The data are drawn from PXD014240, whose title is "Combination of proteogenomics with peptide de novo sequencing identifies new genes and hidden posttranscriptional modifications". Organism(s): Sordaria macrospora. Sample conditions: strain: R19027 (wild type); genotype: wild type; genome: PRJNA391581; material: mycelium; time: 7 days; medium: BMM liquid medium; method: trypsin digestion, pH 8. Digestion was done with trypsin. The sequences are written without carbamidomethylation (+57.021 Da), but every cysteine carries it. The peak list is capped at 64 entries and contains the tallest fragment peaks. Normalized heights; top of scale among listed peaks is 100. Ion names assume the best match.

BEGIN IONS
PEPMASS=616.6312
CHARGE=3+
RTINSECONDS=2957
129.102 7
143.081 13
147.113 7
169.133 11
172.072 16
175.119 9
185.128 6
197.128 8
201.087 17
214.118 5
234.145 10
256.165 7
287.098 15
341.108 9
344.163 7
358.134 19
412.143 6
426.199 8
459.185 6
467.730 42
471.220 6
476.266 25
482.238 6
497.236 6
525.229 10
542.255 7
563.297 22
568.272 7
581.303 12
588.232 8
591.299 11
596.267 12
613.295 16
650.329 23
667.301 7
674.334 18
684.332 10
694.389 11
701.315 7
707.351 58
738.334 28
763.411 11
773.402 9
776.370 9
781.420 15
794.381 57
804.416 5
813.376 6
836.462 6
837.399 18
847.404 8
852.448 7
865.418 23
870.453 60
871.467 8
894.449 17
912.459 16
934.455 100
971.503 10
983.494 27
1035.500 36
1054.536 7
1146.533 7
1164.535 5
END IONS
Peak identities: 147.113: y1 +K, 234.145: y2 +S, 476.266: y4 +EL, 591.299: y5 +D, 738.334: y6 +M[Oxidation], 837.399: y7 +V, 934.455: y8 +P, 467.730: y8++, 1035.500: y9 +T, 1164.535: y10 +E, 172.072: b2 +NG, 287.098: b3 +D, 358.134: b4 +A, 471.220: b5 +I, 542.255: b6 +A, 613.295: b7 +A, 684.332: b8 +A, 813.376: b9 +E, 129.102: y1-H2O, 674.334: y6-CH4SO, 773.402: y7-CH4SO, 870.453: y8-CH4SO, 971.503: y9-CH4SO, 1146.533: y10-H2O, 341.108: b4-NH3, 525.229: b6-NH3, 596.267: b7-NH3, 667.301: b8-NH3, 143.081: int(AA), 169.133: int(PV-CO), 185.128: int(AI), 197.128: int(PV), 201.087: int(AE), 214.118: int(AAA), 256.165: int(AIA), 344.163: int(PVM[Oxidation]), 588.232: int(PVM[Oxidation]DE), 701.315: int(PVM[Oxidation]DEL)
First choice: NGDAIAAAETPVM[Oxidation]DELSK
Reliability: confident
Mods: oxidation on M13
Calculated mass: 1846.8619 Da
Source protein: 2,3-bisphosphoglycerate-independent phosphoglycerate mutase (SMACR_03693, A0A8S9A4J1)
Location: 25-42
Neutral mass: 1846.872 Da
Residues the ladder does not order: N1-G2, E15-L16
Another precursor seems to contribute: STGVHVLSMAASGSSGMLR (3+, m/z 616.64): 175.119: y1, 482.238: b5, 563.297: y5, 581.303: b6, 650.329: y6, 694.389: b7, 707.351: y7, 781.420: b8, 794.381: y8, 865.418: y9, 912.459: b9, 983.494: b10, 1054.536: b11